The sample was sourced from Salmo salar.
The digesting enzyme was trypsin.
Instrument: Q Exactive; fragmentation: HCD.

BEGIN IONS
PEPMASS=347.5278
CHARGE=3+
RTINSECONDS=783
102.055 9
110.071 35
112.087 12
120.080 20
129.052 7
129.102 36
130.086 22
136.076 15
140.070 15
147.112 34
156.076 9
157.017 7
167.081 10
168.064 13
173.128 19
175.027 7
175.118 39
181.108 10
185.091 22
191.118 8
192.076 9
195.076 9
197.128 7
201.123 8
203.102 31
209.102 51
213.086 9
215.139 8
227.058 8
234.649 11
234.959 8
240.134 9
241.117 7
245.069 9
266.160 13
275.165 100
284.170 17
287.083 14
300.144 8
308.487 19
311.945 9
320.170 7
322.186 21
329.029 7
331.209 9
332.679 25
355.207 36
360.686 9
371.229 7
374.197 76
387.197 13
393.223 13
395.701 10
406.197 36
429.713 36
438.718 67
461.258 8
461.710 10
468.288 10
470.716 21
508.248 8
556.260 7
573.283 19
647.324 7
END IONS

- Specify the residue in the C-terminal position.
  K, lysine.

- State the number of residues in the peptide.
  9 residues in total.

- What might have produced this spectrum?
  KELSDIAHK (prob. 0.99)

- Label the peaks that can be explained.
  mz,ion
147.112,y1
284.170,y2
355.207,y3
468.288,y4
234.649,y4^2
371.229,b3
573.283,b5
129.102,y1-H2O
130.086,y1-NH3
266.160,y2-H2O
240.134,b2-H2O
241.117,b2-NH3
556.260,b5-NH3
102.055,immonium E
110.071,immonium H

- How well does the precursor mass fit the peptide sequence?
  The m/z calculates to 347.5293, so the error is -4.4 ppm.